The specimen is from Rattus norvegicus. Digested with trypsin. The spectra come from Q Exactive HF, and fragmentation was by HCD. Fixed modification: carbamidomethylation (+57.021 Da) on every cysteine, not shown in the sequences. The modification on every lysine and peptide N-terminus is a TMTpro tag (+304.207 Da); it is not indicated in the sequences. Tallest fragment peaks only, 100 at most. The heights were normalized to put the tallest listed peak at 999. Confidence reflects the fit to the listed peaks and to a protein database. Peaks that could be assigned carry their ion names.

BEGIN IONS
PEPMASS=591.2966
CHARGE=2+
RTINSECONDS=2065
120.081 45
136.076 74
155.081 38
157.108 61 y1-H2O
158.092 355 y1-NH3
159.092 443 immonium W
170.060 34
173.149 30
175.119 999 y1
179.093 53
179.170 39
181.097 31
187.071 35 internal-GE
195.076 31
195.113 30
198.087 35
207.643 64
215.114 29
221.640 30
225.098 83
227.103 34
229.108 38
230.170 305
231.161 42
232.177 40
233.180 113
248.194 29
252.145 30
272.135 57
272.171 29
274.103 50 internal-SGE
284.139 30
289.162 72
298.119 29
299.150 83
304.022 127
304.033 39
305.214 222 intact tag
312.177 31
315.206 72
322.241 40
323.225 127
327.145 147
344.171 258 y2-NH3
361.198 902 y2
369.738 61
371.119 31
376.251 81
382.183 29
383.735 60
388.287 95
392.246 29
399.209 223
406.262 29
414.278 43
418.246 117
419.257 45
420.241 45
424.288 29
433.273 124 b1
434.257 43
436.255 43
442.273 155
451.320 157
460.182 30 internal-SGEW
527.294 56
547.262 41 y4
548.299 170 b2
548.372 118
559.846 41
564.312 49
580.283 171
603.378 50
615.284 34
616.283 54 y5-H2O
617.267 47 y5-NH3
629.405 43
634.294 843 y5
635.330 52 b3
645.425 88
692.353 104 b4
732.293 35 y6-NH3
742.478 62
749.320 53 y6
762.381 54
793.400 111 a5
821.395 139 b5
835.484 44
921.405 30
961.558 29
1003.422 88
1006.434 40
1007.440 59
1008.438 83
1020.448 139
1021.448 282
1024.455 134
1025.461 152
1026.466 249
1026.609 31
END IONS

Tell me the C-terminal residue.
It is arginine (R).

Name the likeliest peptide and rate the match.
QDSGEWR
Probability: 99%
Other candidates: nothing close

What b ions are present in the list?
b1, b2, b3, b4 and b5.

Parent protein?
Phosphoglucomutase 2 (Pgm2, F7FLB2), residues 365 to 371.

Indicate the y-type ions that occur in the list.
y1, y2, y4, y5 and y6.

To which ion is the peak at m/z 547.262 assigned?
mz=547.262; ion=y4; description=the last 4 residues (GEWR), charge 1+